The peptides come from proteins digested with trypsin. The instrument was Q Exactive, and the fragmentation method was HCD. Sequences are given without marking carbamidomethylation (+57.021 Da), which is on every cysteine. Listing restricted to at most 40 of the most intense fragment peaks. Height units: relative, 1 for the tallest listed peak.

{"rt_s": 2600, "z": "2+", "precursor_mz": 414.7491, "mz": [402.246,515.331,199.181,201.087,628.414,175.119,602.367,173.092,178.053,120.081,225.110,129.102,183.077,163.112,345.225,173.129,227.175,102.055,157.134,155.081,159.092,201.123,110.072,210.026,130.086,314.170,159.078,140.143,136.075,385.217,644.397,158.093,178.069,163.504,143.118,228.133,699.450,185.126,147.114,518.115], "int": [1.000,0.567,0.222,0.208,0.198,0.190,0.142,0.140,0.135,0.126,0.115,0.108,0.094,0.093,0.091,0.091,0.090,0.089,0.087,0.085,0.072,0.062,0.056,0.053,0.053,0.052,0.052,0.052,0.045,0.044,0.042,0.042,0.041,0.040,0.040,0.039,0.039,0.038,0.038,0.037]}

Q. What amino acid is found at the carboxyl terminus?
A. Arginine, i.e. R.

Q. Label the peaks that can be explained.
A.
102.055 → a1
157.134 → internal AL-28
158.093 → y1-17
173.092 → a2
175.119 → y1
183.077 → b2-18
185.126 → internal AL
199.181 → internal LL-28
201.087 → b2
227.175 → internal LL
228.133 → internal LGG
314.170 → b3
345.225 → y3
385.217 → y4-17
402.246 → y4
515.331 → y5
628.414 → y6
699.450 → y7

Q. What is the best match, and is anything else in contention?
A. EALLGGLR, 0.99

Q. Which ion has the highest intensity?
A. At m/z 402.246: y4, corresponding to the last 4 residues (GGLR), charge 1+.

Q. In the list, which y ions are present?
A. y1, y3, y4, y5, y6 and y7.

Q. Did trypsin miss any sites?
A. No missed cleavages.

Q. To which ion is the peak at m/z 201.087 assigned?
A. For m/z 201.087, the assignment is b2: the first 2 residues (EA), charge 1+.